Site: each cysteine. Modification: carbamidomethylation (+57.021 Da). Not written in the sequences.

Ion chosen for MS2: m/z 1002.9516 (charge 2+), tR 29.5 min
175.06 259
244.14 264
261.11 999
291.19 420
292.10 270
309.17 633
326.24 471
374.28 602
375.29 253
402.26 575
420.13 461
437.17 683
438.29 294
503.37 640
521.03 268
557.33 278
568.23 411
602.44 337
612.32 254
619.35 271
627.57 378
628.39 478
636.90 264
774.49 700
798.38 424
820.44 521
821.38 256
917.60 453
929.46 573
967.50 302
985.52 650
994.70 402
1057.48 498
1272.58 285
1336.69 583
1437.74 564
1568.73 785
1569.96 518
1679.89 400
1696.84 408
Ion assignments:
y2 +NK 261.11
y3 +I 374.28
y4 +E 503.37
y5 +V 602.44
y7 +SM 820.44
y11 1336.69
y12 +T 1437.74
y13 +M 1568.73
y14 +Q 1696.84
y15(2+) +H 917.60
b3 +GNH 309.17
b4 +Q 437.17
b5 +M 568.23
b7 +TE 798.38
b8 +M 929.46
b9 +Q 1057.48
b11 +QS 1272.58
b11(2+) 636.90
y2-17 244.14
b3-18 291.19
b4-17 420.13
y7 isotope 821.38
Hits:
  GNHQMTEMQQSMVEINK - high
Calculated mass: 2003.8863 Da | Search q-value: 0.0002 | Precursor neutral mass: 2003.889 Da | Residues whose order the peaks leave open: G1-N2, N16-K17

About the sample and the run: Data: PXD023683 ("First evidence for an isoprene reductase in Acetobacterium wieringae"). Sample conditions: organism: enrichment culture (Acetobacterium wieringae and Comamonas sp.); material: cells; medium: H2/bicarbonate minimal medium; treatment: isoprene; time: 10 days. The peptides come from proteins digested with trypsin. Note that the data were acquired on Orbitrap Fusion Lumos with HCD fragmentation. The fragment scans are low resolution (about ±0.5 m/z).